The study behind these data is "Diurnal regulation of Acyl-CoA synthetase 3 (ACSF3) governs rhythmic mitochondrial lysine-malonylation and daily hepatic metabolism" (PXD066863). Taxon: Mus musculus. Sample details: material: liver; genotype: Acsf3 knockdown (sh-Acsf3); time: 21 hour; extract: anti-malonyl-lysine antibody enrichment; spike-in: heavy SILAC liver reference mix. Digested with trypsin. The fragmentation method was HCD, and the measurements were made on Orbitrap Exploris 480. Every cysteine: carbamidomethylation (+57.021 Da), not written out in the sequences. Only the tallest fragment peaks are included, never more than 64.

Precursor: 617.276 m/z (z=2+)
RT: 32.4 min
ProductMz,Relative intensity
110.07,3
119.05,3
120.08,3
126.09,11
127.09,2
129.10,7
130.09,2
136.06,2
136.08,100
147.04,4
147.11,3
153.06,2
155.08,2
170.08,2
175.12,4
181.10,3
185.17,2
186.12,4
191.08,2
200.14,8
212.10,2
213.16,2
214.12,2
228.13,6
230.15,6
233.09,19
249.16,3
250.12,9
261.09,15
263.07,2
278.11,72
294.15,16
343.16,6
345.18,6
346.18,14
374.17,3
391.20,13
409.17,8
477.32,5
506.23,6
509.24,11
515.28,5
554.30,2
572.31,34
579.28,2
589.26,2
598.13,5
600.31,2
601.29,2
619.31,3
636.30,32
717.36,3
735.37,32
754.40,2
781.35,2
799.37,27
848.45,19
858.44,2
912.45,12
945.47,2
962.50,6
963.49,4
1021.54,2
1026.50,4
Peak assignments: y1 (147.11); y2 (294.15); y3 (409.17); b2 (278.11); b3 (391.20); y1-H2O (129.10); y1-NH3 (130.09); y2-CH4SO (230.15); y3-CH4SO (345.18); b2-NH3 (261.09); b3-NH3 (374.17); a2 (250.12); internal NL-CO (200.14); internal NL (228.13); internal DM(+15.99) (263.07); Imm-Y (136.08)
Match: YNLYGK(+86.00)DM(+15.99)K (98%)
PTMs: malonylation on K6 and oxidation on M8 | Chemical formula: C54H80N12O19S | Share of listed intensity explained: 46% | Cleavages seen: 5 of 8 | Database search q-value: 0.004 | Species: Mus musculus | Observed mass: 1232.537 Da | Order not fixed by the main ion series: Y1-N2, Y4-K6